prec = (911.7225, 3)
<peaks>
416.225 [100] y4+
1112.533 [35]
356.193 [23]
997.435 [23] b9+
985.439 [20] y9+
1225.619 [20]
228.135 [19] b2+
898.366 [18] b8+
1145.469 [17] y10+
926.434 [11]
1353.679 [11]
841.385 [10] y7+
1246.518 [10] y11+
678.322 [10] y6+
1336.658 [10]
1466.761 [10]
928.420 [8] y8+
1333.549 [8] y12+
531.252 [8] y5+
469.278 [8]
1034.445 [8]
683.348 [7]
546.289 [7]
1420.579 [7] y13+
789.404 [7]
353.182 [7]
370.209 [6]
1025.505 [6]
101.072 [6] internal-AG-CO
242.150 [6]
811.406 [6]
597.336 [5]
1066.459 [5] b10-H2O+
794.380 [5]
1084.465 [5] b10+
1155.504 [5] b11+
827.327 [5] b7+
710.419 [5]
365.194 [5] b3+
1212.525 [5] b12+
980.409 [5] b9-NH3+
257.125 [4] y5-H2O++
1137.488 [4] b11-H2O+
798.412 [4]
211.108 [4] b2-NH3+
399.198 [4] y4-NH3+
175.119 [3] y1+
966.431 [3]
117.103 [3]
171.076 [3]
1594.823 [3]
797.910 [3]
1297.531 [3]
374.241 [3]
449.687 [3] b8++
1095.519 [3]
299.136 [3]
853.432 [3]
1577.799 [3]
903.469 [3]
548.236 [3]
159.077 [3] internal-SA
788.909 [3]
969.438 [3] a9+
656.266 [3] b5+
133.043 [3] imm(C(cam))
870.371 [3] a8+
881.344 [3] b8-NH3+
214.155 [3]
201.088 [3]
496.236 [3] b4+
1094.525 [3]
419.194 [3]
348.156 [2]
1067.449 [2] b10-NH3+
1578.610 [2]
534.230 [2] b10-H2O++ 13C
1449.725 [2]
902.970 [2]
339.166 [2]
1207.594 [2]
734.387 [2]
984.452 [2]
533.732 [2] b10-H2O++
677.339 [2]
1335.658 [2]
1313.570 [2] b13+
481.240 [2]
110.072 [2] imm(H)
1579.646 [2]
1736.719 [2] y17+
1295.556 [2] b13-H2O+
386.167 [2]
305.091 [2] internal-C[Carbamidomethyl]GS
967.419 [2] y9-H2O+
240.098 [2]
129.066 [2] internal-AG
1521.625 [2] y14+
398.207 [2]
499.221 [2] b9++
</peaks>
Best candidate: INHMC[Carbamidomethyl]GNAVSAGTSSTC[Carbamidomethyl]GSYFN[Deamidated]PGSR
Probability correct: 99%
Runners-up: n/a
Chemical formula: C110H169N35O41S3
Precursor mass error: +2.9 ppm

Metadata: The sample originates from Homo sapiens. Sample details: material: stimulated saliva; extract: LysC and trypsin digest; method: nano-LC C18 reversed phase, Q Exactive HF, top12 DDA HCD. Which fragmentation method? HCD.